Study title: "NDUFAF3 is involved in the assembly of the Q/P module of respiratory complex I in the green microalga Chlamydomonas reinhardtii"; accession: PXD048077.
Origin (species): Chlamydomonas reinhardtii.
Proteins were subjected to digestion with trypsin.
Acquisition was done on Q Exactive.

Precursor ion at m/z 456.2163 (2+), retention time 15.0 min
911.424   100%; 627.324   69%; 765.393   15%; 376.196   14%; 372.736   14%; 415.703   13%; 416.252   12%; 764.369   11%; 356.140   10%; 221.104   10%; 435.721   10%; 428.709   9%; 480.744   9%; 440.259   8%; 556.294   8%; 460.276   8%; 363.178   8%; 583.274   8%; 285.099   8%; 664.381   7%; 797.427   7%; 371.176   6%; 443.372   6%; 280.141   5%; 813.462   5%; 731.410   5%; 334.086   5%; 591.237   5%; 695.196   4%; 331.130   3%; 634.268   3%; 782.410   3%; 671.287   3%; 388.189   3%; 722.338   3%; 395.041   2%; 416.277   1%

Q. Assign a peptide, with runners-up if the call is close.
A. M(+15.99)HAAYFR
ID confidence: very likely

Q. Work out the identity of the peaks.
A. 221.104 (b2-CH4SO), 280.141 (int(HAA)), 285.099 (b2), 356.140 (b3), 363.178 (b4-CH4SO), 556.294 (y4), 627.324 (y5), 764.369 (y6), 911.424 (precursor)

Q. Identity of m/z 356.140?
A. The signal at m/z 356.140 corresponds to b3, namely the first 3 residues (MHA), charge 1+.